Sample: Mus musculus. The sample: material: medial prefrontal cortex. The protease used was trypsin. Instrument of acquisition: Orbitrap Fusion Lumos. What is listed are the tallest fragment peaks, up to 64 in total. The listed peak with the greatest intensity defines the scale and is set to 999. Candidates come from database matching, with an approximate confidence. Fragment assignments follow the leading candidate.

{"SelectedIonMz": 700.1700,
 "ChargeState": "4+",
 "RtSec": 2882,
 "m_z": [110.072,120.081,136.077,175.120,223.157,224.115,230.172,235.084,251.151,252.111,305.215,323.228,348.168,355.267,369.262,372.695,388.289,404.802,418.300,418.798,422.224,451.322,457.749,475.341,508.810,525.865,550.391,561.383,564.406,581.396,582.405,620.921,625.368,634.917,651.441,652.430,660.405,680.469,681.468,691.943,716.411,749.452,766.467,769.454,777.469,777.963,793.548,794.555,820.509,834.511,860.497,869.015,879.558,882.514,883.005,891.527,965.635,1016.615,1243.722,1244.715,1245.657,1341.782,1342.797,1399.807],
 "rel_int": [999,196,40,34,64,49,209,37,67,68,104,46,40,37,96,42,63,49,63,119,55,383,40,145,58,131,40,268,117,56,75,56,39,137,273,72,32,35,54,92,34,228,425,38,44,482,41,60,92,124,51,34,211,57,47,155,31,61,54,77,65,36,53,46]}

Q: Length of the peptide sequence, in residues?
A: It contains 17 residues.

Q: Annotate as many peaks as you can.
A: 110.072 Imm-H, 120.081 Imm-F, 223.157 int HL-CO, 224.115 int NH-CO, 251.151 int HL, 252.111 int NH, 305.215 intact tag, 369.262 b1++, 418.798 b2++, 451.322 y1, 475.341 b3++, 508.810 y6++, 525.865 b4++, 561.383 b5++, 564.406 y2, 634.917 b6++, 651.441 y3, 691.943 b7++, 716.411 b14+++, 749.452 b8++, 766.467 y4, 769.454 b9-NH3++, 777.963 b9++, 834.511 b10++, 879.558 y5, 882.514 b11-H2O++, 883.005 b11-NH3++, 891.527 b11++, 1016.615 y6

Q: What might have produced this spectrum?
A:
#1 [TMTpro]-K[TMTpro]VITAFNDGLNHLDSLK[TMTpro] (prob. 0.99)